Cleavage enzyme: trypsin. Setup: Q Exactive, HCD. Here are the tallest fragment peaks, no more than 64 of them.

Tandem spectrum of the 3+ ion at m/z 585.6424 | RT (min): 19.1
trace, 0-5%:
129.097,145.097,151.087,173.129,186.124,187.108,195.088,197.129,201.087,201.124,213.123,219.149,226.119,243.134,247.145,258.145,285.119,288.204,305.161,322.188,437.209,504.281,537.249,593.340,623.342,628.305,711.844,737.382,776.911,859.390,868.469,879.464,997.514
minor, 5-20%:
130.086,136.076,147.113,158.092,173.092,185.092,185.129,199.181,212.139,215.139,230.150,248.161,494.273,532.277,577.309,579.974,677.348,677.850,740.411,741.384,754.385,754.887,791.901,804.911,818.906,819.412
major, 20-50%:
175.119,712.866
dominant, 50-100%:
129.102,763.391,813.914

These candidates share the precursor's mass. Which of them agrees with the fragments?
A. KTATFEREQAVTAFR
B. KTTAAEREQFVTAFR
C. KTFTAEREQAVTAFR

B, namely KTTAAEREQFVTAFR. How many b and y ions does each candidate match? 8 for A, 13 for B and 7 for C.

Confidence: 99%
Ions assigned: 175.119 y1, 322.188 y2, 494.273 y4, 593.340 y5, 740.411 y6, 868.469 y7, 997.514 y8, 577.309 y9^2, 677.348 y11^2, 712.866 y12^2, 763.391 y13^2, 813.914 y14^2, 230.150 b2, 158.092 y1-NH3, 305.161 y2-NH3, 754.385 y13-H2O^2, 804.911 y14-H2O^2, 212.139 b2-H2O, 213.123 b2-NH3, 741.384 b7-NH3, 579.974 precursor-NH3^3, 145.097 TA-CO internal, 173.092 TA internal, 173.129 VT-CO internal, 201.087 AE internal, 201.124 VT internal, 219.149 FV-CO internal, 247.145 FV internal, 677.850 y11^2+i, 754.887 y13-H2O^2+i